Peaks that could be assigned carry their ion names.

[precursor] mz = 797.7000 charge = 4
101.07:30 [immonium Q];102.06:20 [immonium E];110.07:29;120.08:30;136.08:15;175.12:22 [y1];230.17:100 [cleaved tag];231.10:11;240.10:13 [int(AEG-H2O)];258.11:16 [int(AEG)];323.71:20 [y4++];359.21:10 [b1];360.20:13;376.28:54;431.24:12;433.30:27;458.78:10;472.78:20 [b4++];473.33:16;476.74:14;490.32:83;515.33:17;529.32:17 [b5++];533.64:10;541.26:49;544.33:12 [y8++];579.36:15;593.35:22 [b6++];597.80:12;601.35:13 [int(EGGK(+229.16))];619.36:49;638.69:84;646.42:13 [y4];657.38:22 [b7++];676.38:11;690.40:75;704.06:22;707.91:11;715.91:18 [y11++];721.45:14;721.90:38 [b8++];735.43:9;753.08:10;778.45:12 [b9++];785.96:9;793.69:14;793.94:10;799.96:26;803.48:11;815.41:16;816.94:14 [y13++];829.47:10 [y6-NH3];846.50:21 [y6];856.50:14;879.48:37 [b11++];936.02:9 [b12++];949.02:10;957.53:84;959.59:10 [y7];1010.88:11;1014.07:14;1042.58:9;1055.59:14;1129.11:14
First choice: (+229.16)-ENK(+229.16)NLQQEISDLTEQIAEGGK(+229.16)R
Reliability: likely, 70%
Other contenders: (+229.16)-RENK(+229.16)NLQQEISDLTEQIAEGGK(+229.16) (unlikely, 30%)
More than one sequence is compatible with the scan.
Observed mass: 3186.771 Da

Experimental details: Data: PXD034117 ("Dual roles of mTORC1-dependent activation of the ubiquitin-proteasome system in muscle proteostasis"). The material is from Mus musculus. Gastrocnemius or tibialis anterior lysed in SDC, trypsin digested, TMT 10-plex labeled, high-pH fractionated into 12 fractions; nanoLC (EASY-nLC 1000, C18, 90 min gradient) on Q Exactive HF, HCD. Sample details: material: skeletal muscle. Enzyme used for proteolysis: trypsin. Acquisition was done on Q Exactive HF.